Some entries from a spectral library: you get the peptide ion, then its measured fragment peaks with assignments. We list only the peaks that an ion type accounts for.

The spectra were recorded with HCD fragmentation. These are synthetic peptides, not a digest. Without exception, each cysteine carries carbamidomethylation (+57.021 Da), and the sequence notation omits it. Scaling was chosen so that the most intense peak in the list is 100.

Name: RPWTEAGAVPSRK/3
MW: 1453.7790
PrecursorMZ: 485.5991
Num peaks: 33
129.102 4 y(1)-H2O
147.113 1 y(1)
244.153 21 y(4)++
254.161 2 b(2)
293.687 5 y(5)++
326.663 1 b(5)-H2O++
335.669 1 b(5)++
357.716 3 y(7)++
371.188 3 b(6)++
390.246 2 y(3)
390.694 1 b(7)-H2O++
393.238 3 y(8)++
399.698 10 b(7)++
426.210 2 b(8)-H2O++
435.216 14 b(8)++
440.241 1 b(3)
479.599 7 p-H2O+++
487.297 100 y(4)
523.277 1 b(4)-H2O
541.288 2 b(4)
586.367 9 y(5)
657.405 3 y(6)
670.329 8 b(5)
714.425 7 y(7)
741.368 4 b(6)
768.434 1 y(8)-NH3
785.462 3 y(8)
798.388 17 b(7)
841.430 3 a(8)
851.416 1 b(8)-H2O
869.425 47 b(8)
940.502 2 a(9)
968.492 7 b(9)
Confidence: 99%